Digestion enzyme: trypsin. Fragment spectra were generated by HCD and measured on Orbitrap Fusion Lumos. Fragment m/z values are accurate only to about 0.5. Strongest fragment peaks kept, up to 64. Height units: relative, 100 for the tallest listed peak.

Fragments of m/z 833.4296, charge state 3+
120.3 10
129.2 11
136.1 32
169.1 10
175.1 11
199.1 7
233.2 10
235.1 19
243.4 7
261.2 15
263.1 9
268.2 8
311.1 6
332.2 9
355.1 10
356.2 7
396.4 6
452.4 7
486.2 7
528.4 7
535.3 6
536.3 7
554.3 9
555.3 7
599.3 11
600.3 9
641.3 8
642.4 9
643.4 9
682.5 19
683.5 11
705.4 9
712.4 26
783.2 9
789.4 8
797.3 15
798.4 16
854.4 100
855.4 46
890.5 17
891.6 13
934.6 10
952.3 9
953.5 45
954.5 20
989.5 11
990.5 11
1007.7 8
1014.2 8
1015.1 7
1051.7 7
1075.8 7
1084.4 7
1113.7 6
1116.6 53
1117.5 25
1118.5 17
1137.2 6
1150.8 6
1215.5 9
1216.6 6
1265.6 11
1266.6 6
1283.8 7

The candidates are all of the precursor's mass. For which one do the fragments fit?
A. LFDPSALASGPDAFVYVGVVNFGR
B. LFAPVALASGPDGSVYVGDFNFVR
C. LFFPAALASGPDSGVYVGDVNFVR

Option B, LFAPVALASGPDGSVYVGDFNFVR.

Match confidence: 99%
Peak identities: y1 175.1; y4 535.3; y4^2+ 268.2; y5 682.5; y6 797.3; y7 854.4; y8 953.5; y9 1116.6; y10 1215.5; y21^2+ 1084.4; b2 261.2; b3 332.2; b5 528.4; b7 712.4; b14 1283.8; b14^2+ 642.4; a2 233.2; b6 or b13^2+ 599.3; imm. Y 136.1; y7 13C 855.4; y8 13C 954.5; y9 13C 1117.5; y10 13C 1216.6